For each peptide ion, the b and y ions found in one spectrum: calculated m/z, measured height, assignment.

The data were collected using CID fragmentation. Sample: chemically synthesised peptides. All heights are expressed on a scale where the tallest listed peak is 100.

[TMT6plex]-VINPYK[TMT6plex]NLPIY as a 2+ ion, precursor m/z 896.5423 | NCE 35
329.24, 8 (b1); 392.22, 3 (y3); 442.32, 8 (b2); 505.30, 1 (y4); 556.37, 14 (b3); 587.37, 9 (b6++); 618.86, 1 (y8++); 644.39, 49 (b7++); 700.94, 100 (b8++); 732.43, 2 (y10++);
749.46, 13 (b9++); 806.01, 43 (b10++); 816.48, 2 (b5); 976.60, 3 (y6); 1139.67, 1 (y7); 1173.74, 2 (b6); 1236.72, 15 (y8); 1287.78, 4 (b7); 1350.76, 9 (y9); 1400.87, 12 (b8);
1463.85, 7 (y10)

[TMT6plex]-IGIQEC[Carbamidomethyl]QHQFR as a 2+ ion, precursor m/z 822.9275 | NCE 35
322.19, 6 (y2); 343.25, 32 (b1); 400.28, 33 (b2); 450.25, 12 (y3); 513.36, 33 (b3); 566.75, 1 (y8++); 587.30, 23 (y4); 598.31, 17 (b8++); 623.29, 1 (y9++); 641.42, 29 (b4);
651.80, 11 (y10++); 662.34, 66 (b9++); 715.36, 13 (y5); 735.87, 20 (b10++); 770.46, 50 (b5); 875.39, 57 (y6); 930.49, 14 (b6); 1004.44, 31 (y7); 1058.55, 30 (b7); 1132.50, 56 (y8);
1195.61, 24 (b8); 1245.58, 13 (y9); 1302.60, 100 (y10); 1323.67, 13 (b9); 1470.74, 23 (b10)

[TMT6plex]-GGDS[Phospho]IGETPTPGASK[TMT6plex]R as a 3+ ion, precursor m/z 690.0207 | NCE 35
266.69, 2 (y2++); 287.19, 4 (b1); 310.21, 1 (y3++); 344.21, 6 (b2); 374.24, 4 (y5++); 422.76, 30 (y6++); 459.24, 33 (b3); 473.29, 21 (y7++); 521.81, 50 (y8++); 532.38, 11 (y2);
572.34, 100 (y9++); 619.41, 25 (y3); 626.24, 35 (b4); 636.86, 67 (y10++); 665.37, 68 (y11++); 721.91, 39 (y12++); 739.32, 10 (b5); 747.47, 16 (y5); 796.34, 17 (b6); 805.41, 33 (y13++);
844.52, 20 (y6); 891.44, 9 (y15++); 925.39, 30 (b7); 945.57, 6 (y7); 947.47, 18 (b15++); 1026.43, 4 (b8); 1042.62, 7 (y8); 1123.49, 2 (b9); 1143.67, 1 (y9); 1224.53, 12 (b10)

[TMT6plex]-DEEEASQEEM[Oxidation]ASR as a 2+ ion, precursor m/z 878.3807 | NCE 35
603.28, 50 (b3); 732.32, 100 (b4); 803.36, 100 (b5); 1024.44, 50 (y9); 1147.50, 100 (b8); 1276.54, 100 (b9)

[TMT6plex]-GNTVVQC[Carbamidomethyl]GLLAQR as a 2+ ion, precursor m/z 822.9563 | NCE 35
287.19, 7 (b1); 329.21, 7 (y6++); 374.21, 11 (y3); 401.23, 21 (b2); 473.25, 11 (y8++); 487.30, 11 (y4); 502.28, 43 (b3); 572.32, 7 (y10++); 600.38, 7 (y5); 601.35, 82 (b4);
657.40, 25 (y6); 679.86, 7 (y12++); 700.42, 79 (b5); 817.43, 7 (y7); 828.48, 11 (b6); 945.49, 57 (y8); 988.51, 18 (b7); 1044.56, 100 (y9); 1045.53, 64 (b8); 1143.63, 39 (y10);
1158.61, 46 (b9); 1244.68, 21 (y11); 1271.70, 39 (b10); 1342.73, 25 (b11); 1358.72, 14 (y12); 1470.79, 21 (b12)

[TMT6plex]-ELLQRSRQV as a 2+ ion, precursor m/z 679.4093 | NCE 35
359.21, 14 (b1); 402.25, 4 (y3); 435.27, 3 (b5++); 443.76, 4 (y7++); 472.30, 9 (b2); 478.79, 1 (b6++); 489.28, 11 (y4); 500.31, 62 (y8++); 556.84, 100 (b7++); 585.38, 10 (b3);
620.87, 100 (b8++); 645.38, 3 (y5); 713.44, 8 (b4); 773.44, 3 (y6); 869.54, 11 (b5); 886.52, 4 (y7); 956.57, 3 (b6); 999.61, 12 (y8); 1112.67, 2 (b7)

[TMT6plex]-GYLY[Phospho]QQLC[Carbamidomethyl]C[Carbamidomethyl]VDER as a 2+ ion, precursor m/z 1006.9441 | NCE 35
287.19, 8 (b1); 304.16, 49 (y2); 419.19, 9 (y3); 450.26, 27 (b2); 476.20, 3 (y7++); 518.26, 5 (y4); 540.23, 4 (y8++); 563.34, 25 (b3); 604.26, 4 (y9++); 678.29, 24 (y5);
725.78, 4 (y10++); 782.32, 8 (y11++); 806.37, 24 (b4); 838.32, 40 (y6); 863.85, 6 (y12++); 934.43, 52 (b5); 951.40, 51 (y7); 1062.49, 43 (b6); 1079.46, 21 (y8); 1175.57, 51 (b7);
1207.52, 18 (y9); 1335.60, 20 (b8); 1450.55, 19 (y10); 1495.63, 7 (b9); 1563.63, 12 (y11); 1594.70, 15 (b10); 1709.73, 100 (b11); 1726.70, 11 (y12); 1838.77, 27 (b12)

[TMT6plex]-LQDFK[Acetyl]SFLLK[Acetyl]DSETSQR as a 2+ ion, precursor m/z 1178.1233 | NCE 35
343.25, 4 (b1); 390.21, 2 (y3); 471.31, 12 (b2); 491.26, 18 (y4); 586.34, 84 (b3); 620.30, 3 (y5); 707.33, 100 (y6); 733.41, 16 (b4); 822.36, 26 (y7); 885.46, 2 (y14++);
903.51, 39 (b5); 990.55, 21 (b6); 992.46, 34 (y8); 1007.00, 1 (y16++); 1105.55, 35 (y9); 1137.61, 23 (b7); 1218.63, 25 (y10); 1250.70, 46 (b8); 1363.78, 36 (b9); 1365.70, 22 (y11);
1452.73, 43 (y12); 1533.89, 21 (b10); 1622.84, 19 (y13); 1648.91, 66 (b11); 1735.95, 3 (b12); 1769.91, 68 (y14); 1864.99, 6 (b13); 1884.93, 13 (y15); 1966.04, 2 (b14)